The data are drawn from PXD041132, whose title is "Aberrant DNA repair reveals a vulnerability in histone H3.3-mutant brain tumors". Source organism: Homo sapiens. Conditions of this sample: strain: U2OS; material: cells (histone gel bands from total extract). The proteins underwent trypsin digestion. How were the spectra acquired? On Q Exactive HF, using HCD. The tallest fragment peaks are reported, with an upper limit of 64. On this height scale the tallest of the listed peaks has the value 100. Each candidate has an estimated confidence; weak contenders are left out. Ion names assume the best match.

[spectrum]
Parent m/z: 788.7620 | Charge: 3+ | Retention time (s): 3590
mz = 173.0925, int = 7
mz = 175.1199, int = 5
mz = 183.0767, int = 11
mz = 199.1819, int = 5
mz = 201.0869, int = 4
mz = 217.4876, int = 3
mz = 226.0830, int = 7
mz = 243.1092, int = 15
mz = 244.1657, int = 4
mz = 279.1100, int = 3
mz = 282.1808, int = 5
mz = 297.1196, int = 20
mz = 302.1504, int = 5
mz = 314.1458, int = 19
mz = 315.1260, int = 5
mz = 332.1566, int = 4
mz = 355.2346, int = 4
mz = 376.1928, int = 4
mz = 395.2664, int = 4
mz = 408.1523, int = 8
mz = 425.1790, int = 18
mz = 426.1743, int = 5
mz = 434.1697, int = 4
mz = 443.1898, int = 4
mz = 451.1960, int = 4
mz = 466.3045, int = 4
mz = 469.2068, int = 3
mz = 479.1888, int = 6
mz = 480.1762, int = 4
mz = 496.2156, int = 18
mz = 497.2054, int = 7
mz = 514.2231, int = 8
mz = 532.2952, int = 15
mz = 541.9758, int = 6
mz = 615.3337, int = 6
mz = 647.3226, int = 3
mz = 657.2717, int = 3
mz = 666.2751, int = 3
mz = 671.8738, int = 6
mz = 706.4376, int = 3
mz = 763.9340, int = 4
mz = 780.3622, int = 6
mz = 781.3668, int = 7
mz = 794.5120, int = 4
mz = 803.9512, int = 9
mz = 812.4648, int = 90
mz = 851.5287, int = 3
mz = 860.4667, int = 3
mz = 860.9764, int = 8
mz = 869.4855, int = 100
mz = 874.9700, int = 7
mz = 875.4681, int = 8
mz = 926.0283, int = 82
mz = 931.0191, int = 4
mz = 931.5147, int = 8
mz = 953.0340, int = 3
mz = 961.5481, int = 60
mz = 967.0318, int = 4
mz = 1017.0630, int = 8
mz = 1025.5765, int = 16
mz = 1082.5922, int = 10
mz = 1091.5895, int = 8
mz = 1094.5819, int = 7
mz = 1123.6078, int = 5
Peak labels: [(173.0925, "a2"), (175.1199, "y1"), (183.0767, "b2-18"), (201.0869, "b2"), (243.1092, "int(NQ)"), (282.1808, "int(PK[+56.0262])"), (297.1196, "b3-18"), (302.1504, "y3-17"), (314.1458, "int(ANQ)"), (315.1260, "b3"), (355.2346, "int(LLQ)"), (376.1928, "y4"), (395.2664, "int(PK[+56.0262]L)"), (425.1790, "b4-18"), (443.1898, "b4"), (496.2156, "b5-18"), (497.2054, "b5-17"), (514.2231, "b5"), (532.2952, "y5"), (615.3337, "y11(2+)"), (647.3226, "y6"), (671.8738, "y12(2+)"), (763.9340, "y13(2+)"), (803.9512, "y14-17(2+)"), (812.4648, "y14(2+)"), (860.4667, "y15-18(2+)"), (860.9764, "y15-17(2+)"), (869.4855, "y15(2+)"), (926.0283, "y16(2+)"), (953.0340, "y17-17(2+)"), (961.5481, "y17(2+)"), (1017.0630, "y18-17(2+)"), (1025.5765, "y18(2+)"), (1082.5922, "y19(2+)")]
Match: EANQAINPK[+56.0262]LLQLVEDRGSGR
Confidence in the match: 90%
Close rivals: none close
PTMs: propionylation on K9 | Monoisotopic mass: 2363.2557 Da | Bond coverage: 13 of 20 | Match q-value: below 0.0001 | From protein: Probable ATP-dependent RNA helicase DDX5 (DDX5, P17844) | Location: 462-482 | Order taken from the database: E1-A2, L11-E15, G18-G20